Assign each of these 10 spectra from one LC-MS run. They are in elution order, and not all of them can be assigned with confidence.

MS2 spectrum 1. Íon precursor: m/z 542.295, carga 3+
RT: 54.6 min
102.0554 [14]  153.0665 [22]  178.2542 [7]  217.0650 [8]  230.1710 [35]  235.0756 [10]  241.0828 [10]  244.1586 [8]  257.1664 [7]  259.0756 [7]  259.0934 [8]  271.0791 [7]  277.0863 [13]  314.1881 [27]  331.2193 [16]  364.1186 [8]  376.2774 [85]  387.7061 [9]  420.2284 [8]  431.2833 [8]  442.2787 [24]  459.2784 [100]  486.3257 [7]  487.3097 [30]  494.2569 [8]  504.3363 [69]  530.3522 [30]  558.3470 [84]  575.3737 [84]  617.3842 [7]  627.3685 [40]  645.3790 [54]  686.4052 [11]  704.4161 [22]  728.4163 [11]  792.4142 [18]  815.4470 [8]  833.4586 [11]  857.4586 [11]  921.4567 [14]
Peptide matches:
  [+229.1629]-TQVSM[+15.9949]EEAQK[+229.1629] - 99%
Organism: Desulfitobacterium hafniense
Interpreted peaks: b_2 at 459.28 | y_1 at 376.28 | b_3 at 558.35 | y_3 at 575.37 | y_2 at 504.34 | b_4 at 645.38 | b_4-H2O at 627.37 | tag ion at 230.17 | a_3 at 530.35 | y_2-NH3 at 487.31 | y_4 at 704.42 | b_5 at 792.41 | b_1 at 331.22 | immonium E at 102.06 | b_6 at 921.46 | internal M[+15.9949]E at 277.09 | b_6-CH4SO at 857.46 | y_5 at 833.46 | b_5-CH4SO at 728.42 | y_4-H2O at 686.41 | internal SM[+15.9949] at 235.08 | internal EE-H2O at 241.08 | a_2 at 431.28 | internal SM[+15.9949]-H2O at 217.07 | internal SM[+15.9949]E at 364.12 | internal EE at 259.09 | y_2-NH3++ at 244.16 | y_5-H2O at 815.45 | a_4 at 617.38 | y_2-H2O at 486.33 | internal M[+15.9949]E-H2O at 259.08

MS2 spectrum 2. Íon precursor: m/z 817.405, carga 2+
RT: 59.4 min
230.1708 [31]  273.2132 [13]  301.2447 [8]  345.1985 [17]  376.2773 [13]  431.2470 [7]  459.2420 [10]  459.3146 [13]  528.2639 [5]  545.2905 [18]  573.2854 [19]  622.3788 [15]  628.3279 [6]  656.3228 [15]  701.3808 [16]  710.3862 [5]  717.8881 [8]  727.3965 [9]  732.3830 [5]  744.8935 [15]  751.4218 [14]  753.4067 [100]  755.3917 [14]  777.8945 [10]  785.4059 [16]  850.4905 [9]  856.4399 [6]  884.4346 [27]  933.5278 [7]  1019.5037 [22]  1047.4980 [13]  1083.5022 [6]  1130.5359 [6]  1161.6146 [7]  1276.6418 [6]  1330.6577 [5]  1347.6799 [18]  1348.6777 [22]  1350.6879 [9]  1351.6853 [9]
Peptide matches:
  [+229.1629]-DNNM[+15.9949]VEYM[+15.9949]K[+229.1629] - 90%
Organism: Desulfitobacterium hafniense
Interpreted peaks: tag ion at 230.17 | b_6-CH4SO at 884.43 | b_3 at 573.29 | a_3 at 545.29 | b_1 at 345.20 | precursor-CH4SO++ at 785.41 | b_4-CH4SO at 656.32 | y_3-CH4SO at 622.38 | b_5-CH4SO at 755.39 | y_4-CH4SO at 751.42 | y_2-CH4SO at 459.31 | y_1 at 376.28 | b_7-CH4SO at 1047.50 | b_2 at 459.24 | y_5-CH4SO at 850.49 | a_2 at 431.25

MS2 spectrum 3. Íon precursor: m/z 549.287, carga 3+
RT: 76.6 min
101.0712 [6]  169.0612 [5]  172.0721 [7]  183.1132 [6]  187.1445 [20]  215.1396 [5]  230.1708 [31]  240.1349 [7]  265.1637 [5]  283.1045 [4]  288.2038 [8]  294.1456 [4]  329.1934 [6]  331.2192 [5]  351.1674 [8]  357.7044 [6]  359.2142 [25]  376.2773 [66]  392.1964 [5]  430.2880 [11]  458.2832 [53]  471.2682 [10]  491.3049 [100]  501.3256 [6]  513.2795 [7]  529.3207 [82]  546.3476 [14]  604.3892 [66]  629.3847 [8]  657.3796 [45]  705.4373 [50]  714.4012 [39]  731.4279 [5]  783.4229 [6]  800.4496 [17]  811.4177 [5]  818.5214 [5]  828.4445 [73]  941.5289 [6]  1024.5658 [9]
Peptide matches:
  [+229.1629]-SHDVDM[+15.9949]VLTDIR - 60%
Interpreted peaks: tag ion at 230.17 | y_2 at 288.20 | b_5++ at 392.20
Looks chimeric with: [+229.1629]-EVAQGNLTIDK[+229.1629] [z=3] - y_1 at 376.28 | b_2 at 458.28 | y_2 at 491.30 | b_3 at 529.32 | y_3 at 604.39 | b_4 at 657.38 | y_4 at 705.44 | b_5 at 714.40 | y_5 at 818.52 | b_6 at 828.44 | b_7 at 941.53

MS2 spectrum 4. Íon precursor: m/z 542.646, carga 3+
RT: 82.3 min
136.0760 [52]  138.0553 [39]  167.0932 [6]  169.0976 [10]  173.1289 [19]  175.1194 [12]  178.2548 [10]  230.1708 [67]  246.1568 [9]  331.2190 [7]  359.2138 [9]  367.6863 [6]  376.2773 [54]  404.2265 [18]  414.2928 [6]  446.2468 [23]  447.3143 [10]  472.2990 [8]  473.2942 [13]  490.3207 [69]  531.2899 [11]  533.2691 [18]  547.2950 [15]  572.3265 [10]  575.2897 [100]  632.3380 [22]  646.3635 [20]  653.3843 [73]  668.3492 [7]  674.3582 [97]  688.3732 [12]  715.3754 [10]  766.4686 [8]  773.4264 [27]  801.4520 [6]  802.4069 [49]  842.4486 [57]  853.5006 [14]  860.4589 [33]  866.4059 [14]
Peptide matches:
  [+229.1629]-TDEVVSIYNK[+229.1629] - 99%
Organism: Desulfitobacterium hafniense
Interpreted peaks: b_3 at 575.29 | b_4 at 674.36 | y_3 at 653.38 | y_2 at 490.32 | tag ion at 230.17 | b_6-H2O at 842.45 | y_1 at 376.28 | immonium Y at 136.08 | b_6 at 860.46 | b_5 at 773.43 | b_2 at 446.25 | a_4 at 646.36 | a_3 at 547.30 | y_5 at 853.50 | y_2-NH3 at 473.29 | y_4 at 766.47 | b_1 at 331.22

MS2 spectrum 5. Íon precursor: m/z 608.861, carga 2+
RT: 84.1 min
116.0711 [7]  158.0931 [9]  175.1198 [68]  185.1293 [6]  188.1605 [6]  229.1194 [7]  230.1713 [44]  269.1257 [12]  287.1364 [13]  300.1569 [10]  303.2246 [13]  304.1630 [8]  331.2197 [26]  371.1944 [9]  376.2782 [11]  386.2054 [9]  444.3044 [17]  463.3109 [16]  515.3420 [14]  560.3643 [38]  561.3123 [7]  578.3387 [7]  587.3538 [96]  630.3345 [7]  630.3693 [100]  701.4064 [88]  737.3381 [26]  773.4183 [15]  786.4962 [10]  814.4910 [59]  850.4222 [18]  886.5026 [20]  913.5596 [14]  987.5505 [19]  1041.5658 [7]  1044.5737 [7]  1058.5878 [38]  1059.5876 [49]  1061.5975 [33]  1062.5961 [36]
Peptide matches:
  [+229.1629]-TLADALVER - 99%
Organism: Desulfitobacterium hafniense
Interpreted peaks: b_4 at 630.37 | y_5 at 587.35 | b_5 at 701.41 | y_1 at 175.12 | b_6 at 814.49 | tag ion at 230.17 | b_1 at 331.22 | y_8 at 886.50 | b_2 at 444.30 | y_7 at 773.42 | b_7 at 913.56 | b_3 at 515.34 | a_1 at 303.22 | y_2-NH3 at 287.14 | a_6 at 786.50 | internal LAD at 300.16 | y_1-NH3 at 158.09 | y_3-NH3 at 386.21 | internal LADA at 371.19 | y_2 at 304.16 | internal VE at 229.12 | internal LA at 185.13

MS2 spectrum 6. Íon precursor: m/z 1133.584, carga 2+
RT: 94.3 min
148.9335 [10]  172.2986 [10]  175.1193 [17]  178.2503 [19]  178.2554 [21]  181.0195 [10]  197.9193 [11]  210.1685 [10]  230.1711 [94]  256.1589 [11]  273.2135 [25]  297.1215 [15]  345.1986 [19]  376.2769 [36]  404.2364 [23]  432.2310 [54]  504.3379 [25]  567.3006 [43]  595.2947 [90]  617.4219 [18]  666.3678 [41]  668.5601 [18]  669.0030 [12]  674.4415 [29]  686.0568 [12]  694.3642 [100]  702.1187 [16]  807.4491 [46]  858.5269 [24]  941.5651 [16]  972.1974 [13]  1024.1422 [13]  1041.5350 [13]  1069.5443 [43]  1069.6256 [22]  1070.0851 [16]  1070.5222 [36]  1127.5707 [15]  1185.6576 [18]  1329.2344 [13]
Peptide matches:
  [+229.1629]-DSYVIFDGAM[+15.9949]GTM[+15.9949]LQK[+229.1629] - 95%
Organism: Desulfitobacterium hafniense
Interpreted peaks: b_4 at 694.36 | tag ion at 230.17 | b_3 at 595.29 | b_2 at 432.23 | b_5 at 807.45 | b_7 at 1069.54 | a_3 at 567.30 | a_4 at 666.37 | y_1 at 376.28 | y_2 at 504.34 | y_6-CH4SO at 858.53 | a_2 at 404.24 | b_1 at 345.20 | y_3 at 617.42

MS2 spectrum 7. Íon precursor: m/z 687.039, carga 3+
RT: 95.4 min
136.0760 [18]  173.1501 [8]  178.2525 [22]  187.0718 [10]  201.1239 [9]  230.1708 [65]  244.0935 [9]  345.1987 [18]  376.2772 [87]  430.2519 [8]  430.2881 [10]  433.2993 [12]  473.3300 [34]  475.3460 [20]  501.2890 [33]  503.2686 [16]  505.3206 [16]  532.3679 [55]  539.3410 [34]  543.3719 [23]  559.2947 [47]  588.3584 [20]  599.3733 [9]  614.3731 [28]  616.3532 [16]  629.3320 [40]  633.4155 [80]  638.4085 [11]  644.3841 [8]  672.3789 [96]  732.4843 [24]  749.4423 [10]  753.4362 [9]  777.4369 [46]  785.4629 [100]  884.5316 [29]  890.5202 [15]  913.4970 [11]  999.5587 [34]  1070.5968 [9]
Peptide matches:
  [+229.1629]-GVDLYIAGC[+57.0215]QDVYK[+229.1629] - 99%
Organism: Desulfitobacterium hafniense
Interpreted peaks: y_1 at 376.28 | tag ion at 230.17 | b_5 at 777.44 | y_2 at 539.34 | b_3 at 501.29 | b_4 at 614.37 | immonium Y at 136.08 | b_6 at 890.52 | y_3 at 638.41 | a_5 at 749.44 | y_4 at 753.44

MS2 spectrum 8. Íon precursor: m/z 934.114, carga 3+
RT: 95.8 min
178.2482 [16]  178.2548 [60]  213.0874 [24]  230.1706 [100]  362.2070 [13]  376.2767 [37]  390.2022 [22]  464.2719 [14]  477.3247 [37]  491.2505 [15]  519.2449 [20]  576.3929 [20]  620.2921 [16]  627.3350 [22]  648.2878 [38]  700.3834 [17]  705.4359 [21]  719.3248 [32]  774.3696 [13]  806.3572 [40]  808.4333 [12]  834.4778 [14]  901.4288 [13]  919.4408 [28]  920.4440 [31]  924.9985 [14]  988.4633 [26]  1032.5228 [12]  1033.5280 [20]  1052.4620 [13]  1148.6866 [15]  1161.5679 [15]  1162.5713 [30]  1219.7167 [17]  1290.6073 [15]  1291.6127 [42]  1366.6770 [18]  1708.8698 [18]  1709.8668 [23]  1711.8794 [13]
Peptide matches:
  [+229.1629]-AYYM[+15.9949]YDAPDVPTC[+57.0215]SIVVTGYNR - 90%
Organism: Desulfitobacterium hafniense
Interpreted peaks: tag ion at 230.17 | b_6-CH4SO at 988.46 | b_3 at 627.34 | y_12 at 1366.68 | b_2 at 464.27 | b_6 at 1052.46 | b_4 at 774.37 | y_7 at 808.43

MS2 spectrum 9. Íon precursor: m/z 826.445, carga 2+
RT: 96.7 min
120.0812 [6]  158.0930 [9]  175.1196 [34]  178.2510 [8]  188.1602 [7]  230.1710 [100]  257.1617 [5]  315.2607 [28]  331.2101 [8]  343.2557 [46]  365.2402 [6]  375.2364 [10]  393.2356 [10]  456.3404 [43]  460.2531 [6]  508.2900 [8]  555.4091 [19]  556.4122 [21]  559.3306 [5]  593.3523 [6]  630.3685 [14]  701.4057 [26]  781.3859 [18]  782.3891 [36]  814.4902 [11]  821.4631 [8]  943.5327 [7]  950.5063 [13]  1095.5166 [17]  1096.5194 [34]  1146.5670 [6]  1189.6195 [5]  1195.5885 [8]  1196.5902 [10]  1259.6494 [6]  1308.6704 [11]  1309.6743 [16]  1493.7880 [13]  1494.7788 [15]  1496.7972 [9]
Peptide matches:
  [+229.1629]-YLSVEELEEGVR - 99%
Organism: Desulfitobacterium hafniense
Interpreted peaks: tag ion at 230.17 | y_1 at 175.12 | b_6 at 950.51 | b_1 at 393.24 | y_1-NH3 at 158.09 | y_3 at 331.21 | b_5 at 821.46 | y_4 at 460.25 | a_1 at 365.24 | b_3 at 593.35 | y_11 at 1259.65 | y_10 at 1146.57 | y_2-NH3 at 257.16

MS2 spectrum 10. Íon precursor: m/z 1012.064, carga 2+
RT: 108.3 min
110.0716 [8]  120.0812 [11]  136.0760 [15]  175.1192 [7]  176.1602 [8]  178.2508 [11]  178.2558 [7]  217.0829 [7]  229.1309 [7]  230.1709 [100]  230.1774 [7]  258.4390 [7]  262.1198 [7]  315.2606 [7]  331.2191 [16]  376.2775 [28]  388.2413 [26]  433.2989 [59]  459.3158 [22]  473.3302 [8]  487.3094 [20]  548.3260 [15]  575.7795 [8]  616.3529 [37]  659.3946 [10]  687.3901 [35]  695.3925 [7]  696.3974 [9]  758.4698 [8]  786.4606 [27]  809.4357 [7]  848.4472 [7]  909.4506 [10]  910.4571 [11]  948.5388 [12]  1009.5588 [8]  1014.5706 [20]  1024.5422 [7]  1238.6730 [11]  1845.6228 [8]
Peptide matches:
  [+229.1629]-TGVEAVLDTVNFDGK[+229.1629] - 99%
Organism: Desulfitobacterium hafniense
Interpreted peaks: tag ion at 230.17 | y_2 at 433.30 | b_4 at 616.35 | b_5 at 687.39 | y_1 at 376.28 | b_6 at 786.46 | b_2 at 388.24 | a_3 at 459.32 | b_8 at 1014.57 | b_3 at 487.31 | b_1 at 331.22 | y_3 at 548.33 | immonium F at 120.08 | a_5 at 659.39 | y_7 at 1009.56 | internal DT at 217.08 | y_5 at 809.44 | y_4 at 695.39 | internal NF at 262.12

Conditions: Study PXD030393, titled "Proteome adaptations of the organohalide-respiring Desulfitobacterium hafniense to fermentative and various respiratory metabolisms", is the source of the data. The sample was taken from Desulfitobacterium hafniense DCB-2. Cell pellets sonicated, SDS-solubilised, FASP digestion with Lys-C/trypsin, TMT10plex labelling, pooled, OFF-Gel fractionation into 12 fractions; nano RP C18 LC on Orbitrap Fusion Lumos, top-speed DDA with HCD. The sample was digested using trypsin. Precursors were fragmented using HCD; instrument: Orbitrap Fusion Lumos.